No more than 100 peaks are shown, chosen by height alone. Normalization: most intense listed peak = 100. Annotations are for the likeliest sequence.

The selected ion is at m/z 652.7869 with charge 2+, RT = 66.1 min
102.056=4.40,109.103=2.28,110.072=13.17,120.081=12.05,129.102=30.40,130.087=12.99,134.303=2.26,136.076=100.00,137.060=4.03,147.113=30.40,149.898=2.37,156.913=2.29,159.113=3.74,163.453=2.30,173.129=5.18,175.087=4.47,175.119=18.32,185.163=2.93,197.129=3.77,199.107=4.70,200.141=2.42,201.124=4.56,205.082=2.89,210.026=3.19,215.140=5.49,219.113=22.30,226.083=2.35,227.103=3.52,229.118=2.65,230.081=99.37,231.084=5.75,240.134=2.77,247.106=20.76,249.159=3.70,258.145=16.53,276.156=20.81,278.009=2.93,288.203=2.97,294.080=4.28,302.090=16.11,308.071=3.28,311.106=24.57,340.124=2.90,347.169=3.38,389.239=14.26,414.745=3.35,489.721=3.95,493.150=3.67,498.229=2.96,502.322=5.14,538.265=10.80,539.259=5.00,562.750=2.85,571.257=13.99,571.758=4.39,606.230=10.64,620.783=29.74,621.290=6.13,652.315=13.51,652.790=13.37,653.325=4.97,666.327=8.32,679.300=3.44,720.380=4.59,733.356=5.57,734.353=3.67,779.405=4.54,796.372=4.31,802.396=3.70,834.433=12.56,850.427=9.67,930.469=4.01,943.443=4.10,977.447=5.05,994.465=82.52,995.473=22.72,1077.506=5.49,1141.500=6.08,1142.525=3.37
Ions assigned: 102.06 [E immonium] | 129.10 [y1-H2O] | 130.09 [y1-NH3] | 136.08 [Y immonium] | 147.11 [y1] | 247.11 [b2-CH4SO] | 258.15 [y2-H2O] | 276.16 [y2] | 308.07 [int. M(+15.99)C(+57.02)] | 311.11 [b2] | 389.24 [y3] | 493.15 [int. C(+57.02)NW(+31.99)] | 502.32 [y4] | 571.26 [y8 2+] | 571.76 [y8 2+ isotope] | 606.23 [int. C(+57.02)NW(+31.99)L] | 620.78 [precursor-CH4SO 2+] | 621.29 [precursor-CH4SO 2+ isotope] | 652.79 [precursor 2+] | 834.43 [y6] | 977.45 [y7-NH3] | 994.47 [y7] | 995.47 [y7 isotope] | 1077.51 [y8-CH4SO] | 1141.50 [y8]
Peptide: YM(+15.99)C(+57.02)NW(+31.99)LLEK
Conf.: 0.90
Modifications: oxidation on M2, carbamidomethylation on C3 and dioxidation on W5
Precursor error: +1.2 ppm
Share of listed intensity explained: 57%
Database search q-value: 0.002
Observed mass: 1303.559 Da

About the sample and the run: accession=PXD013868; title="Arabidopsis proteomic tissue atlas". Material from Arabidopsis thaliana was analysed. The sample: strain: Columbia-0; genotype: wild type. Cleavage enzyme: trypsin. The fragmentation method was HCD, and the measurements were made on Q Exactive HF.